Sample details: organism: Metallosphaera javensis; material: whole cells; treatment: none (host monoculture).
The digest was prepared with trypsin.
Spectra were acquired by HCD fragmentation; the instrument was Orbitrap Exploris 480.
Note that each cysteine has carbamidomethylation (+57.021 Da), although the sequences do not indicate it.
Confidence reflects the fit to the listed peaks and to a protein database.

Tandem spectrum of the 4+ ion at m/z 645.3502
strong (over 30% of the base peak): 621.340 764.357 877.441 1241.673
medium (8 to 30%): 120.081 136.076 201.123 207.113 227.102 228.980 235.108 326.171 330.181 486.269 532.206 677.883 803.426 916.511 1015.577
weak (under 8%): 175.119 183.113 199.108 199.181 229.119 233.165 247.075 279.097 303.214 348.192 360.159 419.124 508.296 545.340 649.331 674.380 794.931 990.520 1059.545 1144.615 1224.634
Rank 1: RETVYDIISFIPEVIEELEKR, 99%
Calculated mass: 2577.3690 Da; Precursor mass error: +1.0 ppm; Matched intensity: 92%; Backbone bonds with an ion: 15 of 20; Observed mass: 2577.372 Da
Labelled peaks: 764.36 = b6; 621.34 = y10^2; 1241.67 = y10; 877.44 = b7; 235.11 = int. SF; 120.08 = imm. F; 227.10 = int. PE; 916.51 = y7; 207.11 = int. SF-CO; 136.08 = imm. Y; 486.27 = b4; 803.43 = y6; 1015.58 = y8; 326.17 = int. PEV; 330.18 = int. ISF-H2O; 677.88 = y11^2; 201.12 = int. TV; 199.11 = int. PE-CO; 794.93 = y13^2; 674.38 = y5; 1144.62 = y9; 348.19 = int. ISF; 303.21 = y2; 279.10 = int. YD; 175.12 = y1; 649.33 = b5; 1059.55 = b9-H2O; 1224.63 = b10; 508.30 = y8^2; 183.11 = int. TV-H2O; 990.52 = b8; 229.12 = int. DI; 545.34 = y4